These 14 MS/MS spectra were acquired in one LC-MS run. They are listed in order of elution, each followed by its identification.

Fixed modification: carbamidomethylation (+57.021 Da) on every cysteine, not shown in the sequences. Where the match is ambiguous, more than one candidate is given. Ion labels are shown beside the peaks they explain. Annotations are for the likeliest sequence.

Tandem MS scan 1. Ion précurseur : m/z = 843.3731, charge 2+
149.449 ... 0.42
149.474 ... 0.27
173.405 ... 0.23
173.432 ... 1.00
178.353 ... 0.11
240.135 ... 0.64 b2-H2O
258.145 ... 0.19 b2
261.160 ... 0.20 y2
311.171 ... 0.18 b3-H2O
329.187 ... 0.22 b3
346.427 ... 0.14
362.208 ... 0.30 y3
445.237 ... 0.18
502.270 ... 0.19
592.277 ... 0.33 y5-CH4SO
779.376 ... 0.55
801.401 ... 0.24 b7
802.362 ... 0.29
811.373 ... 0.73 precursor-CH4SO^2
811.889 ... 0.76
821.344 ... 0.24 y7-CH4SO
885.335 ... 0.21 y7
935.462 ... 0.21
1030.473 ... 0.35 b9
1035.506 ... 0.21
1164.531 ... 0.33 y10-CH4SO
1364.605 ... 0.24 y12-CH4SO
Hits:
#1 KEAEETLNDM[Oxidation]M[Oxidation]TNK, strong, 90%
PTMs: oxidation on M10 and oxidation on M11 | Precursor error: +1.9 ppm | Bond coverage: 6 of 13 | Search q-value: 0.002

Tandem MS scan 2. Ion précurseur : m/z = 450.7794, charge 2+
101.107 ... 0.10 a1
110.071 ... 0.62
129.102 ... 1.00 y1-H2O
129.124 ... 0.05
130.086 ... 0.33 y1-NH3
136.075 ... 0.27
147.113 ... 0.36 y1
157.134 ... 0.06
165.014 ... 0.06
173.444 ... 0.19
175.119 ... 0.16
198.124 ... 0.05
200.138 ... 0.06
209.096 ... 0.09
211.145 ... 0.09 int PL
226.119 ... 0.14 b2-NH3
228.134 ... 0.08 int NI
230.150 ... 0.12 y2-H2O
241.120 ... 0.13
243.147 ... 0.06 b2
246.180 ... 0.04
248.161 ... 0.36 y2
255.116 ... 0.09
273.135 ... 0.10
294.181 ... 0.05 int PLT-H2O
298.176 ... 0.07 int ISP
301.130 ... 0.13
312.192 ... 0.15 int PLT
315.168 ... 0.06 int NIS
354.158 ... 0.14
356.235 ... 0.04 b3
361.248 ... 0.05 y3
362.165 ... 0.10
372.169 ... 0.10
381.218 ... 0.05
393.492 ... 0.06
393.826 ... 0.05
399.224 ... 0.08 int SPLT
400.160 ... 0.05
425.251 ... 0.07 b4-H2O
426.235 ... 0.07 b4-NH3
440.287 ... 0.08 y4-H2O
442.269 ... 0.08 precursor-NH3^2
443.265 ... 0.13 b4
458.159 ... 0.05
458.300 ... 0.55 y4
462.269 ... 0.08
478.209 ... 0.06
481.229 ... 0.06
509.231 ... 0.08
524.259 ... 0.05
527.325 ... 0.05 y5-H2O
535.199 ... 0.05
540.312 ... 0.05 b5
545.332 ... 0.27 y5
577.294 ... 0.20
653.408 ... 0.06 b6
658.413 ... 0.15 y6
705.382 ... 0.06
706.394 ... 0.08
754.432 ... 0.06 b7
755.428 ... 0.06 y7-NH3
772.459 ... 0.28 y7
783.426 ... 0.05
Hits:
#1 KNISPLTK, very strong, 99%
PTMs: none | Precursor error: +0.3 ppm | Bond coverage: 7 of 7 | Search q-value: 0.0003

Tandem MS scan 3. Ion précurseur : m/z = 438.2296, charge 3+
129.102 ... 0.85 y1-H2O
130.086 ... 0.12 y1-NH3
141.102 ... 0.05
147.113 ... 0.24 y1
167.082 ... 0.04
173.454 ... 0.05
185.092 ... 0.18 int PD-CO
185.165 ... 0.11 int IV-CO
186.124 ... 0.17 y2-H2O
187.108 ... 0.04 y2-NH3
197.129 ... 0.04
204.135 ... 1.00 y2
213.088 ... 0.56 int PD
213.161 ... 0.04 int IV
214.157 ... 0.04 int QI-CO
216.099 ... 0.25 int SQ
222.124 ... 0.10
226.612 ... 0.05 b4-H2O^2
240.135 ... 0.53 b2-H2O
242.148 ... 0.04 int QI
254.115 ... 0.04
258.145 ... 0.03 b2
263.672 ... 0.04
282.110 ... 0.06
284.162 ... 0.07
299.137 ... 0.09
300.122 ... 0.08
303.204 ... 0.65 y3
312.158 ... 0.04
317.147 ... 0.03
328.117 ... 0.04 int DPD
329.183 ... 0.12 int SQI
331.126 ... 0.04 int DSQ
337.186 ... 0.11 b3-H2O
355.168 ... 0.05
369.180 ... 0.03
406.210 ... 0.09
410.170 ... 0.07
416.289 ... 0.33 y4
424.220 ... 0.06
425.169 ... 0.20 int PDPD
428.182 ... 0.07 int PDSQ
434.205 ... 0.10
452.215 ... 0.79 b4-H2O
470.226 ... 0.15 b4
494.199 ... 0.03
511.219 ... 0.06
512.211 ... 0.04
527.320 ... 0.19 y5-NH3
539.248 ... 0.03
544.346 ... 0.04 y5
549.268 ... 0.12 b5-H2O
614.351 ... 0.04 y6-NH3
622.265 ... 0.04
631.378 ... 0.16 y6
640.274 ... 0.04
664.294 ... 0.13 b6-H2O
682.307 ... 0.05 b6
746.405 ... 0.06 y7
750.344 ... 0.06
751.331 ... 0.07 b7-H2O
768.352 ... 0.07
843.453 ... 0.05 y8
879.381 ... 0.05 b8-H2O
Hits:
#1 EKPDPDSQIVGK, very strong, 99%
PTMs: none | Precursor error: -0.1 ppm | Bond coverage: 9 of 11 | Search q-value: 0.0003

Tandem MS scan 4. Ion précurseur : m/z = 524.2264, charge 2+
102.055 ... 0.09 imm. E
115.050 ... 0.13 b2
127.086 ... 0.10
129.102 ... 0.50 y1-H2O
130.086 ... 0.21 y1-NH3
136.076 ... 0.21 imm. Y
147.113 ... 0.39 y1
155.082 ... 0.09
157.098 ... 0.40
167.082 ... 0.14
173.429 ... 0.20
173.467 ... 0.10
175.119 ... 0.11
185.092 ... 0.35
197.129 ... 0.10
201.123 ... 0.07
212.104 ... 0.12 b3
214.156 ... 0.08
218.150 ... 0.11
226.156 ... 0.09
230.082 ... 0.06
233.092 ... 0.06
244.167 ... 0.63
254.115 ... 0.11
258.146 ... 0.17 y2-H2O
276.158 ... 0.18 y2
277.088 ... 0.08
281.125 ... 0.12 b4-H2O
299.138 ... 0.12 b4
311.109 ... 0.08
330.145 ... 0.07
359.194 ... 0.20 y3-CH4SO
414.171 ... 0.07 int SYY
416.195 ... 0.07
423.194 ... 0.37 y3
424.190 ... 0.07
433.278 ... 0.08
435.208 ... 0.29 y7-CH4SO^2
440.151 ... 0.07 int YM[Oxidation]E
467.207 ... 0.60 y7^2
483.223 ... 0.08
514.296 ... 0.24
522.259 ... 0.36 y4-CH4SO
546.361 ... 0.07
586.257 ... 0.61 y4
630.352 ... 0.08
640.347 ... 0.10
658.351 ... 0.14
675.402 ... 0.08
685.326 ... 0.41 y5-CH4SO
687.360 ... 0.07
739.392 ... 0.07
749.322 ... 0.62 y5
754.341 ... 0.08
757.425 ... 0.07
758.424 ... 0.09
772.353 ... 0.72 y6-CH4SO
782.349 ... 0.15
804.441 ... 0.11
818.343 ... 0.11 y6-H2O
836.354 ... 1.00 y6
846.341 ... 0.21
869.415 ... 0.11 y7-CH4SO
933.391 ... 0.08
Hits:
#1 GGPSYYM[Oxidation]EK, very strong, 99%
PTMs: oxidation on M7 | Precursor error: +0.3 ppm | Bond coverage: 7 of 8 | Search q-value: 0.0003

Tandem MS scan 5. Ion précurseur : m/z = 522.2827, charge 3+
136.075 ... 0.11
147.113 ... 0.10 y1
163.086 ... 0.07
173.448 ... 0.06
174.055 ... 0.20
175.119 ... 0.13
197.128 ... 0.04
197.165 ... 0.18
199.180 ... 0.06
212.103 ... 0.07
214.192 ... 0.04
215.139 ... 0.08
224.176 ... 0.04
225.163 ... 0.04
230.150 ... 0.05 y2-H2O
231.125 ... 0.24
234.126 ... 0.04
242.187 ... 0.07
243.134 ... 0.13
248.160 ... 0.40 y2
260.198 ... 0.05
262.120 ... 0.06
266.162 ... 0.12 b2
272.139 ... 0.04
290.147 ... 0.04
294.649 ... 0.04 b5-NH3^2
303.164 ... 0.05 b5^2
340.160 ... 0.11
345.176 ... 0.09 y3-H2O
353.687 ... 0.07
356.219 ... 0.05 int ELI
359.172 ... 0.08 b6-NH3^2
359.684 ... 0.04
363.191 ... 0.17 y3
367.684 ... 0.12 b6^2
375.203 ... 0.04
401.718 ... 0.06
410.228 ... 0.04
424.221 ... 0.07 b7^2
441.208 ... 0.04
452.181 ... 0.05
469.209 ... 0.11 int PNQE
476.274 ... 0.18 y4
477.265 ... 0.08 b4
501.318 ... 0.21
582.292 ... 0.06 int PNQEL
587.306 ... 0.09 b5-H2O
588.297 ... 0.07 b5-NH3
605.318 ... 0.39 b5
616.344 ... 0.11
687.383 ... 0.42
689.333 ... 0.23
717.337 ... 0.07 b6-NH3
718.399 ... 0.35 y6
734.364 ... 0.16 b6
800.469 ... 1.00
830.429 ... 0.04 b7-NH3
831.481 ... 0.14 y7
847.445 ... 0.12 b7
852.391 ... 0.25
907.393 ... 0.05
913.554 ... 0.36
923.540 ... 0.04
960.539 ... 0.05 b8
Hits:
#1 KHPNQELIEIDTK, very strong, 99%
PTMs: none | Precursor error: +0.4 ppm | Bond coverage: 10 of 12 | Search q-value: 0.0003
Likely interfering peptide: KIIADNIVR, 2+, precursor 521.32. Ions: y1 (175.119); b2 (242.187); y4 (501.318); y5 (616.344); y6 (687.383); y7 (800.469); y8 (913.554)

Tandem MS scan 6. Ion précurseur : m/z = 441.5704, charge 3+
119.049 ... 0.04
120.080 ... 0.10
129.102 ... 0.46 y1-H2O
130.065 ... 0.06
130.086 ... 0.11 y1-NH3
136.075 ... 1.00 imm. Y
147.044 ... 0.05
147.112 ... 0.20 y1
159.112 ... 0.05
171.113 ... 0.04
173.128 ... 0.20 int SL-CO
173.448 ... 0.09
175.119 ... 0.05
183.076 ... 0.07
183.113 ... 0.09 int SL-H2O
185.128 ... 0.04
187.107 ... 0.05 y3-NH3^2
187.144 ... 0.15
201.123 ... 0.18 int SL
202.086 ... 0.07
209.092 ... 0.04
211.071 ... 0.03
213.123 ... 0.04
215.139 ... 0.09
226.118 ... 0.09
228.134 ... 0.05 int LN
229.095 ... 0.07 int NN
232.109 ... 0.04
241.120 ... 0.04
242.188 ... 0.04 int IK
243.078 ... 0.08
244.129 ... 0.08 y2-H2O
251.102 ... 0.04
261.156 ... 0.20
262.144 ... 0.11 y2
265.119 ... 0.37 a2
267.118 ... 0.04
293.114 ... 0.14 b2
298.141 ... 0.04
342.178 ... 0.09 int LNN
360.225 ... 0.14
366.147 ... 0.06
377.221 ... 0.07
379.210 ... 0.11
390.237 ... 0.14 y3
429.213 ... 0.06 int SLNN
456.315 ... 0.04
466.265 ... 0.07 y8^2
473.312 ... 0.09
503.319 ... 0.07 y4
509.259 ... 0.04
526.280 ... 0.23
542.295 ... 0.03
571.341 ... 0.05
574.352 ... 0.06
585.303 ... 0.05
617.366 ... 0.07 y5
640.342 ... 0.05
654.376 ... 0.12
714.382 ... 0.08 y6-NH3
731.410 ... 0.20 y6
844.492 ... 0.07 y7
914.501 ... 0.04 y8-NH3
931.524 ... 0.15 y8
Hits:
#1 YEVSLNNIKDK, very strong, 99%
PTMs: none | Precursor error: +1.2 ppm | Bond coverage: 9 of 10 | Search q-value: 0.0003

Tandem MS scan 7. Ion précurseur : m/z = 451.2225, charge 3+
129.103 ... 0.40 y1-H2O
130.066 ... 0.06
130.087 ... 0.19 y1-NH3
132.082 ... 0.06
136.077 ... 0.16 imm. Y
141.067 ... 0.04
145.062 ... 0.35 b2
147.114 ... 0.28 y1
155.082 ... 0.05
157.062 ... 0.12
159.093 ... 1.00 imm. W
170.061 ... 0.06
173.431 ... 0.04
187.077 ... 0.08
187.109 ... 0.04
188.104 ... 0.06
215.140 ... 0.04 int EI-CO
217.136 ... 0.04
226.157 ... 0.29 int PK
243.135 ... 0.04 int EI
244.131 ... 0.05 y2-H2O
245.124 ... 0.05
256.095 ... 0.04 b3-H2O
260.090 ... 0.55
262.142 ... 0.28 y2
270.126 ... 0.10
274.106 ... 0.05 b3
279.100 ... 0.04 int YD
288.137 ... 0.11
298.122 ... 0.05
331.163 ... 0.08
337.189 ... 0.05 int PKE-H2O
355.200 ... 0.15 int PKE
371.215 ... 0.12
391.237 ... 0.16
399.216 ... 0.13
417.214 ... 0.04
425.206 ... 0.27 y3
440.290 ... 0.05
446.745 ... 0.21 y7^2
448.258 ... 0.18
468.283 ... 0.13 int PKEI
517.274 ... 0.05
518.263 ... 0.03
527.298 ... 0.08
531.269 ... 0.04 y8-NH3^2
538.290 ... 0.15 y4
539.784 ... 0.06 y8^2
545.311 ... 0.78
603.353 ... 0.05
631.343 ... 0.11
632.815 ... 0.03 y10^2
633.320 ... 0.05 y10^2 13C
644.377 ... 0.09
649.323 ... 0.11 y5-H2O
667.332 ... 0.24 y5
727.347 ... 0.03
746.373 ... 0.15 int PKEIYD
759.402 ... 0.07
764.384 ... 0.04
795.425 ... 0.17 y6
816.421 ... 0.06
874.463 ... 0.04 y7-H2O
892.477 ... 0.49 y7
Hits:
#1 SGEWPKEIYDK, very strong, 99%
PTMs: none | Precursor error: +0.1 ppm | Bond coverage: 10 of 10 | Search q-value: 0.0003

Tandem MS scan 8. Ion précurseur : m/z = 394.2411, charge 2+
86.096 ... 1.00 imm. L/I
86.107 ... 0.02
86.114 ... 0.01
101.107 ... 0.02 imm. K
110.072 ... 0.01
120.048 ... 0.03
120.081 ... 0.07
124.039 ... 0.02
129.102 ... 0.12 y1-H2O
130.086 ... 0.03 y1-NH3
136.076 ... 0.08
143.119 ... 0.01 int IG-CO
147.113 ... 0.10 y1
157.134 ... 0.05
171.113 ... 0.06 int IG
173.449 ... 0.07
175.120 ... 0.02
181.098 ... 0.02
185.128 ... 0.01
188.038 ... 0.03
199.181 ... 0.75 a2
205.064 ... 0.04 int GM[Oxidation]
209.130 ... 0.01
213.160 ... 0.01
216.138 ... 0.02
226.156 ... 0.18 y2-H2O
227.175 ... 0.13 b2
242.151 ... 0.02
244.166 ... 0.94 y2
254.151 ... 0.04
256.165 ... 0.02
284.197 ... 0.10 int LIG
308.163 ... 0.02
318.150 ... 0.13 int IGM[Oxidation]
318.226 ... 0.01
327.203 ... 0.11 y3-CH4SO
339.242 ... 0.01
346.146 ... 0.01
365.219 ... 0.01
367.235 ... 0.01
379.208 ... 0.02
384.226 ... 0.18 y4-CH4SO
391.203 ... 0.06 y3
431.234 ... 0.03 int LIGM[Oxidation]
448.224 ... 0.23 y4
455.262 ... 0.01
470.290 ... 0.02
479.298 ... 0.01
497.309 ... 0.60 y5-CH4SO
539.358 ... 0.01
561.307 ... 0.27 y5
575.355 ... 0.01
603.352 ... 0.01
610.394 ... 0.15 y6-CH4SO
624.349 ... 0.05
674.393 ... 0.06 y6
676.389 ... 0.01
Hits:
#1 LLIGM[Oxidation]PK, very strong, 99%
PTMs: oxidation on M5 | Precursor error: +0.4 ppm | Bond coverage: 6 of 6 | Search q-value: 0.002

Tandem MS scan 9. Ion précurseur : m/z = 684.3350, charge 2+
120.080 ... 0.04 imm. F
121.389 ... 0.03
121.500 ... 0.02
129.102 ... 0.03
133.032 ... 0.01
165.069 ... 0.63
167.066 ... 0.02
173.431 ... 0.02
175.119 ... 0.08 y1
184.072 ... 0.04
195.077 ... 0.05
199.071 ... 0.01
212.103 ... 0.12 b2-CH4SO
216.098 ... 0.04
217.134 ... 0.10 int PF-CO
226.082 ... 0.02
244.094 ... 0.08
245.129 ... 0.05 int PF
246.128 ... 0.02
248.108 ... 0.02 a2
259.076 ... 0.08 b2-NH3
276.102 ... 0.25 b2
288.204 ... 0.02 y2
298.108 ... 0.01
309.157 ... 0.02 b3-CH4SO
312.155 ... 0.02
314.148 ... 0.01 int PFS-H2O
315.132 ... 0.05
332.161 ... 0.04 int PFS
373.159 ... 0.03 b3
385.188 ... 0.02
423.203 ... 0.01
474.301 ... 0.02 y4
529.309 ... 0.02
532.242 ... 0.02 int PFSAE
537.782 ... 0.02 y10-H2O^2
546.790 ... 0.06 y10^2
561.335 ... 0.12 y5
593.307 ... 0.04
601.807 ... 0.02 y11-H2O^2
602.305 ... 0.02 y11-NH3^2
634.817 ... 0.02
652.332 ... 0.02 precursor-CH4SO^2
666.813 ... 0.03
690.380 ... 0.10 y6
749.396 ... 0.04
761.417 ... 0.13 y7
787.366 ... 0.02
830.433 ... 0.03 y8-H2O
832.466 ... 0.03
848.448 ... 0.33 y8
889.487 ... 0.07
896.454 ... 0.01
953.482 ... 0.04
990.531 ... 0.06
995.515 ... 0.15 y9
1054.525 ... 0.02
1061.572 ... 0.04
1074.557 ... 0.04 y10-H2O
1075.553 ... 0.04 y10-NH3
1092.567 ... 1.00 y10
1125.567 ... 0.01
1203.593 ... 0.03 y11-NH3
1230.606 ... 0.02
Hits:
#1 M[Oxidation]QPFSAESSVIR, very strong, 99%
PTMs: oxidation on M1 | Precursor error: +0.3 ppm | Bond coverage: 9 of 11 | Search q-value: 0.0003
Likely interfering peptide: NEATGFGVAVTM[Oxidation]R, 2+, precursor 684.83. Ions: b2 (244.094); b3 (315.132); y3 (423.203); y5 (593.307); y7 (749.396); y9 (953.482); y11 (1125.567)

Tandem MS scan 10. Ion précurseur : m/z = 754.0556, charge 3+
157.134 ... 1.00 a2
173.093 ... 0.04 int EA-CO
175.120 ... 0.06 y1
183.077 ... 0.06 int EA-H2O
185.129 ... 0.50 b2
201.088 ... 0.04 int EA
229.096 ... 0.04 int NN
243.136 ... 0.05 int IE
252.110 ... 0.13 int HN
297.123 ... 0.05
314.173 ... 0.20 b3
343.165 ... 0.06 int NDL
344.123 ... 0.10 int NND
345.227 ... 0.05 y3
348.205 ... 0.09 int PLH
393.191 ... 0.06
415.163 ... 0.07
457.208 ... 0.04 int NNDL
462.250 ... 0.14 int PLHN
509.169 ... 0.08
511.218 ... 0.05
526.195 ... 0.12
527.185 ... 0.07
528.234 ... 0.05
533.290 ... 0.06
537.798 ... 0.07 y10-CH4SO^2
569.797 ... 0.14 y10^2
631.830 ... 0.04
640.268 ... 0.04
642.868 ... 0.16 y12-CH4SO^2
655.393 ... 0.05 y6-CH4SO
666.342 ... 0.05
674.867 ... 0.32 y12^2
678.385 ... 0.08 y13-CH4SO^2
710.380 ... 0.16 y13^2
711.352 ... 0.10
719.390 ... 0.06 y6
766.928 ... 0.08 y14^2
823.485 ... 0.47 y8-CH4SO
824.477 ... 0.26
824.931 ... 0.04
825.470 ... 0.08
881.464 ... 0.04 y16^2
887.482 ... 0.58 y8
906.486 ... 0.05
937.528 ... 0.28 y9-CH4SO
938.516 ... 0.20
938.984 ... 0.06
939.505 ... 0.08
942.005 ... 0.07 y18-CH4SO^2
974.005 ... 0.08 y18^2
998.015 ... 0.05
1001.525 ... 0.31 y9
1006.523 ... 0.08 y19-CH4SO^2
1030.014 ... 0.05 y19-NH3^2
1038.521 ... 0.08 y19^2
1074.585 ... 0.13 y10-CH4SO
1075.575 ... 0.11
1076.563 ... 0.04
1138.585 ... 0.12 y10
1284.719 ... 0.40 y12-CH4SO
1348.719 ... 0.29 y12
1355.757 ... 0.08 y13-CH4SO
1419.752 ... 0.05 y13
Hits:
#1 AIEANNDLAPLHNPANLM[Oxidation]GIR, very strong, 99%
PTMs: oxidation on M18 | Precursor error: +0.9 ppm | Bond coverage: 12 of 20 | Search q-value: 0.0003

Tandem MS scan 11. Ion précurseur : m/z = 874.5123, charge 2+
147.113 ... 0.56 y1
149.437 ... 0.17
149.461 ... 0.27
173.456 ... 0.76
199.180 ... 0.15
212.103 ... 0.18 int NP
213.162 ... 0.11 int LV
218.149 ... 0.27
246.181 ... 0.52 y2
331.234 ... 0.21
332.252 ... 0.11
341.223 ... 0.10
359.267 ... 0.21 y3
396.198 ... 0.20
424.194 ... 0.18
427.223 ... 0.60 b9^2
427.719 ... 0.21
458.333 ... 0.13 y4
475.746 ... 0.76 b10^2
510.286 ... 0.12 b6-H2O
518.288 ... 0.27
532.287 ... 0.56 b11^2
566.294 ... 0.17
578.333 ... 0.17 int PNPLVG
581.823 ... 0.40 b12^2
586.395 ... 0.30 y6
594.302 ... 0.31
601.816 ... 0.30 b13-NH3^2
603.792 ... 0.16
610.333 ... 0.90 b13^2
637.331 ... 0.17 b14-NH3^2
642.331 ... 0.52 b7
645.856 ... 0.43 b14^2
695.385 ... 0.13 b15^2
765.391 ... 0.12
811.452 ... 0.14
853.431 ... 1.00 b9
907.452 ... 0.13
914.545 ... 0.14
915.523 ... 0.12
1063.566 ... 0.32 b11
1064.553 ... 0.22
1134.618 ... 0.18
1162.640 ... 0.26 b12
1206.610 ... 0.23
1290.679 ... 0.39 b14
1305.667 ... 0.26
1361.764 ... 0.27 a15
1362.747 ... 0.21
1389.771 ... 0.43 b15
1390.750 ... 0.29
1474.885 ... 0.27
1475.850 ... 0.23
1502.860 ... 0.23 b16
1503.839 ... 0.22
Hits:
#1 RGTGGVNPNPLVGAVIVK, very strong, 99%
PTMs: none | Precursor error: -0.2 ppm | Bond coverage: 10 of 17 | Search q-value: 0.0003
Likely interfering peptide: GATGHGLGAAGGIEGVIIAK, 2+, precursor 874.99. Ions: y2 (218.149); y3 (331.234); b5 (424.194); b7 (594.302); b16 (1305.667)

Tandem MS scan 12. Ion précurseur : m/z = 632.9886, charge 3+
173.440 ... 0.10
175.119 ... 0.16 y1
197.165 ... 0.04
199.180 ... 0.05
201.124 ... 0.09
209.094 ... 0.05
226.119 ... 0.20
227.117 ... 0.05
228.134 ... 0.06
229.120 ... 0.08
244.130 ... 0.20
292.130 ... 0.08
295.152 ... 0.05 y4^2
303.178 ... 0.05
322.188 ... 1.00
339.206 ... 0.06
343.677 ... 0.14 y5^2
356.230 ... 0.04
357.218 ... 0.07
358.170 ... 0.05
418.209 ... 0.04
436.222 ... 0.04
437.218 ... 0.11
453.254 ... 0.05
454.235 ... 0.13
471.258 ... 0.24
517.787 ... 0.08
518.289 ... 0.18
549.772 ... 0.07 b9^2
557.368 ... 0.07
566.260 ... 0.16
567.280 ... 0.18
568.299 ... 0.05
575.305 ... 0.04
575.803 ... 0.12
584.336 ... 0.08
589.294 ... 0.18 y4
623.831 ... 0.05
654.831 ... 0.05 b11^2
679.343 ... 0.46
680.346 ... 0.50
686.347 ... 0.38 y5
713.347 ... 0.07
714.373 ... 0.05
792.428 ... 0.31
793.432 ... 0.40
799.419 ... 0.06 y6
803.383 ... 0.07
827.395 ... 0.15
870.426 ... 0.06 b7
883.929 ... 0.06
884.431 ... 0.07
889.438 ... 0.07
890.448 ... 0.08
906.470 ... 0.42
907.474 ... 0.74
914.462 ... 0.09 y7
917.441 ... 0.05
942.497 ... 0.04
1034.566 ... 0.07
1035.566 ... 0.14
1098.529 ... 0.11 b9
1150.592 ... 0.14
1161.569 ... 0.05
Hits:
#1 KKEPEEEIDIPPWMR, strong, 90%
PTMs: none | Precursor error: -0.6 ppm | Bond coverage: 6 of 14 | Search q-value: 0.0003
Likely interfering peptide: IDKNILEDFR, 2+, precursor 631.84. Ions: b2 (229.120); y2 (322.188); b3 (357.218); y3 (437.218); b4 (471.258); y4 (566.260); y5 (679.343); y6 (792.428); y7 (906.470); y8 (1034.566)

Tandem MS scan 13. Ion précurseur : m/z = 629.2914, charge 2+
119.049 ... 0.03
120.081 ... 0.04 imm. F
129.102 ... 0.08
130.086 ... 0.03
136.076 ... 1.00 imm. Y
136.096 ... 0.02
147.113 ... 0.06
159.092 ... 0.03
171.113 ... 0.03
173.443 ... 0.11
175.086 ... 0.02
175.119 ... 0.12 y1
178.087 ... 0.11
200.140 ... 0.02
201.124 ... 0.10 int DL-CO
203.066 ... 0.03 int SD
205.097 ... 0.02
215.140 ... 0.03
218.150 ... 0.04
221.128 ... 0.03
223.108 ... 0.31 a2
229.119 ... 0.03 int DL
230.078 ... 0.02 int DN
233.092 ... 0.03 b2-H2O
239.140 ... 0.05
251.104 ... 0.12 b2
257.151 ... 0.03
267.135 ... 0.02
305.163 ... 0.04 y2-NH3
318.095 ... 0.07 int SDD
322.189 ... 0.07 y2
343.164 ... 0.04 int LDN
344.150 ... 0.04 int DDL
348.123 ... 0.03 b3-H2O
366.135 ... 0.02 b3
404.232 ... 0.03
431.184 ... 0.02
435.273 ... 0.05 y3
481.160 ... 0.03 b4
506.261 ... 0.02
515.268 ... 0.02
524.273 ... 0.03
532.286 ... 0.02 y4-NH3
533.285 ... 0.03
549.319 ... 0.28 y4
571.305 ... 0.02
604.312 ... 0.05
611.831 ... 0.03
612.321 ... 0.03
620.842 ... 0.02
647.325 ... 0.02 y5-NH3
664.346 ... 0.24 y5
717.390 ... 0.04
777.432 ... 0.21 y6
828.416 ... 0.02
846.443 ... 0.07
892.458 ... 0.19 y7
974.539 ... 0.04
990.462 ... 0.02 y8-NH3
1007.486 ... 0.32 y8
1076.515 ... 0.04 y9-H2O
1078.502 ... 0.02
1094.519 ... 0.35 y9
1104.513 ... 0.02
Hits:
#1 YSDDLDNLFR, very strong, 99%
PTMs: none | Precursor error: +0.7 ppm | Bond coverage: 9 of 9 | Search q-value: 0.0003

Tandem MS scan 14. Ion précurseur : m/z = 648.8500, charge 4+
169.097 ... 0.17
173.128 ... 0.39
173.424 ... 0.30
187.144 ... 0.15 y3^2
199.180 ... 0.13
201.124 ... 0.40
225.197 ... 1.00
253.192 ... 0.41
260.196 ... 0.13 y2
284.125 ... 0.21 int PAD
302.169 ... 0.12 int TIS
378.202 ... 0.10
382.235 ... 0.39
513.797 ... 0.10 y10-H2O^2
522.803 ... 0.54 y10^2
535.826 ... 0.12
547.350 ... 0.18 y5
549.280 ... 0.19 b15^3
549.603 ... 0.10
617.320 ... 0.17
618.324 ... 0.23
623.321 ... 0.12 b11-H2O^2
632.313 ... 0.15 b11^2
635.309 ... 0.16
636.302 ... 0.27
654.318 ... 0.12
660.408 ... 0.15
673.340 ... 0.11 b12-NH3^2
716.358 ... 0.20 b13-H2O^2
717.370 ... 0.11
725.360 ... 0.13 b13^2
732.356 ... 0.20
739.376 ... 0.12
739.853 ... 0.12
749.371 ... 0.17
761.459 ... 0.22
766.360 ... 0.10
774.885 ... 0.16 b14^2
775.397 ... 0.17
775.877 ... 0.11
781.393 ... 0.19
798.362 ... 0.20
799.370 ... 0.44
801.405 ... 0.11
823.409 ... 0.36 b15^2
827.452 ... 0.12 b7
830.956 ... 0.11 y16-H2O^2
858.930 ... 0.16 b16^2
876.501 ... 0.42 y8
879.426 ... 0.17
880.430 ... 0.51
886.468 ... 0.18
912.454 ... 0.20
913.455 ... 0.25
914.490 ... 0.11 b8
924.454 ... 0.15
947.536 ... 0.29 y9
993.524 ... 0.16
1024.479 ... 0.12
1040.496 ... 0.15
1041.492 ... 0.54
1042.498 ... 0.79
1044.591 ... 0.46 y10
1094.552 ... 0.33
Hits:
#1 KNIDKDISDFSVSVPADTISSIIK, strong, 90%
PTMs: none | Precursor error: +0.6 ppm | Bond coverage: 10 of 23 | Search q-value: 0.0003

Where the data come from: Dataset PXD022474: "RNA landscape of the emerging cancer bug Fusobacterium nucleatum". Species: Fusobacterium nucleatum subsp. nucleatum ATCC 23726. Proteins alkylated, acetone precipitated and trypsin digested; peptides desalted and analysed by nano LC-MS/MS on an Orbitrap Fusion with PicoView ion source. The sample was digested using trypsin. Run on Orbitrap Fusion, fragmented with HCD.